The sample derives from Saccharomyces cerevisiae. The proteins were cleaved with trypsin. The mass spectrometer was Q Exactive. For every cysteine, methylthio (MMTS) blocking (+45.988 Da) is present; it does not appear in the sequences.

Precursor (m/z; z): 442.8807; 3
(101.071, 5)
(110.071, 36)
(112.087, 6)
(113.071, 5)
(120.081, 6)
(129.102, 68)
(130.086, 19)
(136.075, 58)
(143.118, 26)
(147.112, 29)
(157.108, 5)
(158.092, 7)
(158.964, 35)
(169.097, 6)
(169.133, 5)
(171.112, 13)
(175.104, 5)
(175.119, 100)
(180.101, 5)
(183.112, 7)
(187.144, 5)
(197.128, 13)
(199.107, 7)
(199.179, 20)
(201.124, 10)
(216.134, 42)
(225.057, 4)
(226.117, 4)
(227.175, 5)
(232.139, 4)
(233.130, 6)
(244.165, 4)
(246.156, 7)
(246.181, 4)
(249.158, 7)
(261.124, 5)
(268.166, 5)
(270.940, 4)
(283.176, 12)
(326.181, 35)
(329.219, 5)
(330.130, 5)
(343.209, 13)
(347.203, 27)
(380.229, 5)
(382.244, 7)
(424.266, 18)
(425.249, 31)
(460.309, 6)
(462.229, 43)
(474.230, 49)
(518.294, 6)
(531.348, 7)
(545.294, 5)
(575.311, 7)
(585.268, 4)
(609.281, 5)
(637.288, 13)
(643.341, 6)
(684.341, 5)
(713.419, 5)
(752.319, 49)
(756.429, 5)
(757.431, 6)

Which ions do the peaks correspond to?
{"y1 +R": 175.119, "y3 +AT": 347.203, "y4 +D": 462.229, "y5 +L": 575.311, "b4": 474.230, "b5 +Y": 637.288, "b6 +D": 752.319, "y1-H2O": 157.108, "y1-NH3": 158.092, "immonium R-NH3": 112.087, "immonium Y": 136.075}

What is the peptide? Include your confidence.
RTTDYDLDATR (confidence 99%)

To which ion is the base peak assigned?
mz=175.119; ion=y1; description=the last residue (R), charge 1+

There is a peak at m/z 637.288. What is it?
Peak m/z 637.288 -> b5: the first 5 residues (RTTDY), charge 1+.

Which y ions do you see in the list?
y1, y3, y4 and y5.